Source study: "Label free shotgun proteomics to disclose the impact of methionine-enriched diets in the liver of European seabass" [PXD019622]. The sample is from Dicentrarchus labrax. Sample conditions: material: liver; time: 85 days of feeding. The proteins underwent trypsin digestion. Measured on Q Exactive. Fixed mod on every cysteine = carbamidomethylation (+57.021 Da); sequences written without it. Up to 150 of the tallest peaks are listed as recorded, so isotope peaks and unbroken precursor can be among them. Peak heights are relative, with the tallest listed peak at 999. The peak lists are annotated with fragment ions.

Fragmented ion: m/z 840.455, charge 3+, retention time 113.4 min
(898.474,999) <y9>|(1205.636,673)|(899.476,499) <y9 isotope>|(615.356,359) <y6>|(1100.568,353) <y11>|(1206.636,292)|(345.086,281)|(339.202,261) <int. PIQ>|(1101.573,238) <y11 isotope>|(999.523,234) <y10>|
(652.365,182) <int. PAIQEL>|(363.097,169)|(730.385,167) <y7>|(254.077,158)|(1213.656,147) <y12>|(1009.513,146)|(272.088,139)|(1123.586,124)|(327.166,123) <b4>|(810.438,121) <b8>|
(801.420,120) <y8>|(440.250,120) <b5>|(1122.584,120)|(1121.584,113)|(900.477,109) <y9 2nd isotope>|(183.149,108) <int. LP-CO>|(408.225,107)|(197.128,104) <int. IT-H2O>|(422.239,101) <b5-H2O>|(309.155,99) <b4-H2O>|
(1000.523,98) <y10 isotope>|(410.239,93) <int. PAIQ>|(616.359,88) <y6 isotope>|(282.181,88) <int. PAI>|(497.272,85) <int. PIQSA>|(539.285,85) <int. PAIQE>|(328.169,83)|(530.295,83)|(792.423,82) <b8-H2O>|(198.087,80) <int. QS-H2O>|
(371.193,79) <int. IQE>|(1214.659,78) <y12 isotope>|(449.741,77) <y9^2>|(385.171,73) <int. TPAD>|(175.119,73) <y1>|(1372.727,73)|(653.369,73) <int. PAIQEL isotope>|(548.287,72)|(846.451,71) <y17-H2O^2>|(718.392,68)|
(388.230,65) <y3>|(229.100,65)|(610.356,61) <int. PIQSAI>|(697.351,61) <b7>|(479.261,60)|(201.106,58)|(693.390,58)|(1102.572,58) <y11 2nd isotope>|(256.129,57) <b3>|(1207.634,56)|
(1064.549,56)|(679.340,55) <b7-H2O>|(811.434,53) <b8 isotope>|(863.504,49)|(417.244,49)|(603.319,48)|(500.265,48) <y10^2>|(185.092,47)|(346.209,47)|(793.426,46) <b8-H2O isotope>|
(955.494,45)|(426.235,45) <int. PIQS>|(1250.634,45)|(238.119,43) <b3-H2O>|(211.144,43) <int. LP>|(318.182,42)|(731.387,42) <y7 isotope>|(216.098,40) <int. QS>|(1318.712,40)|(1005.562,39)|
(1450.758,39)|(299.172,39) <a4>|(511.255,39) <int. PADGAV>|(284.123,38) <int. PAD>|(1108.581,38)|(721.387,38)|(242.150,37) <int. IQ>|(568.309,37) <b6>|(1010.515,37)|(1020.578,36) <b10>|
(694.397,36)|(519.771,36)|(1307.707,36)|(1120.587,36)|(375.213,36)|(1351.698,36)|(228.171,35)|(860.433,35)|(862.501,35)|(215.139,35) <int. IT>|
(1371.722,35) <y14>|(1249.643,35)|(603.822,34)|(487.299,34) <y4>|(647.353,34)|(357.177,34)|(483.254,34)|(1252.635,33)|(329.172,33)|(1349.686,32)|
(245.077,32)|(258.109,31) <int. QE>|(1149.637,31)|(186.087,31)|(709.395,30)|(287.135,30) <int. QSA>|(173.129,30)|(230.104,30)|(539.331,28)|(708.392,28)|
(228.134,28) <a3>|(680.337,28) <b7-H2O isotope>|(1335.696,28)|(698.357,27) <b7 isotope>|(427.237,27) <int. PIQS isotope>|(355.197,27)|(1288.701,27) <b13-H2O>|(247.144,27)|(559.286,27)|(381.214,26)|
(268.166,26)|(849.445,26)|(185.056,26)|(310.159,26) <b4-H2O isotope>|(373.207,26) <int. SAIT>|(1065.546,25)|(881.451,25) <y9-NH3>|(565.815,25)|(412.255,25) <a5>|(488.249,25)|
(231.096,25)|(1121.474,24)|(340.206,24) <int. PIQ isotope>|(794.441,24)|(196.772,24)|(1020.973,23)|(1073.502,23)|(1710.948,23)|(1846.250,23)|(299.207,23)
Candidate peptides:
#1 SAPAIQELPIQSAITTPADGAVVNR 98%
Chemical formula: C109H183N31O37
Share of listed intensity explained: 59%
Protein's organism: Dicentrarchus labrax
Residues whose order the peaks leave open: S1-P3, P9-I10, S12-A13, G20-A21, V23-N24